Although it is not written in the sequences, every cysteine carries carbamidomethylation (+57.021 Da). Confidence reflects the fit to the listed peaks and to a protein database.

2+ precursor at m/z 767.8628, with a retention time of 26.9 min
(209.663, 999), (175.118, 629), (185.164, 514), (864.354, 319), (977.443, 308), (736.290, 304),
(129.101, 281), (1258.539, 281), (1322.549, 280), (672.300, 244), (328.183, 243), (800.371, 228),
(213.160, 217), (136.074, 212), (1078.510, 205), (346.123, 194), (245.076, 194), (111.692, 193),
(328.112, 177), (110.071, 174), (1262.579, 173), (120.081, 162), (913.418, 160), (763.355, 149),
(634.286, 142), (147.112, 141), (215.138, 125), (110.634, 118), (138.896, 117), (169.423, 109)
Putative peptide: IVDETLQANNM[Oxidation]DR
Conf.: 0.99
Formula: C61H103N19O25S
Calculated mass: 1533.7093 Da
Precursor mass error: +1.1 ppm
Intensity explained: 48%
Neutral mass: 1533.711 Da
Matched peaks:
(209.663, 999) none, (175.118, 629) y1, (185.164, 514) a2, (864.354, 319) y7, (977.443, 308) y8, (736.290, 304) y6,
(129.101, 281) none, (1258.539, 281) none, (1322.549, 280) y11, (672.300, 244) y6-64, (328.183, 243) b3, (800.371, 228) none,
(213.160, 217) b2, (136.074, 212) none, (1078.510, 205) y9, (346.123, 194) int(DET), (245.076, 194) none, (111.692, 193) none,
(328.112, 177) int(DET-18), (110.071, 174) none, (1262.579, 173) none, (120.081, 162) none, (913.418, 160) none, (763.355, 149) none,
(634.286, 142) none, (147.112, 141) none, (215.138, 125) none, (110.634, 118) none, (138.896, 117) none, (169.423, 109) none

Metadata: Digestion of the proteins employed trypsin. Data were collected on Q Exactive HF-X.